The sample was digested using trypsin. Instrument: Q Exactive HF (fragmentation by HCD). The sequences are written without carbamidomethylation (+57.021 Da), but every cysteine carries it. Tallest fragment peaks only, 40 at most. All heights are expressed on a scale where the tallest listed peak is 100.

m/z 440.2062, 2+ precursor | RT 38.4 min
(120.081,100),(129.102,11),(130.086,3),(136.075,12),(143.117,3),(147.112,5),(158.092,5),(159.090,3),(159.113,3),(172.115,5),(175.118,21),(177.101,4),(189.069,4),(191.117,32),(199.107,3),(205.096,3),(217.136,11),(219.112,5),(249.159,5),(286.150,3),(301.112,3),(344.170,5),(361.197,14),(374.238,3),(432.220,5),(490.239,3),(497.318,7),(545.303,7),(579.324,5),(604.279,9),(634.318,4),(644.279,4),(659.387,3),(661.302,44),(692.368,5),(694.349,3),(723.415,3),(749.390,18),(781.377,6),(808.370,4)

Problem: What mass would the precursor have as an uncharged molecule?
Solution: 878.398 Da, the result of (m/z minus 1.00728) times 2.

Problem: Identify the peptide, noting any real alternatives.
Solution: {"AFGNEWR": 0.99}

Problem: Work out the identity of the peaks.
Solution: 175.118 y1 +R, 361.197 y2 +W, 490.239 y3 +E, 604.279 y4 +N, 661.302 y5 +G, 808.370 y6 +F, 219.112 b2 +AF, 158.092 y1-NH3, 344.170 y2-NH3, 644.279 y5-NH3, 191.117 a2, 177.101 internal FG-CO, 205.096 internal FG, 301.112 internal GNE, 120.081 imm F, 159.090 imm W

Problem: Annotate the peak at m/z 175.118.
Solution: It is y1 at m/z 175.118: the last residue (R), charge 1+.

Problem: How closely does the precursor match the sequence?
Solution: The expected m/z is 440.2090, making the error -6.4 ppm.

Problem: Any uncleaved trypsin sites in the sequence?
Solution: Count: 0.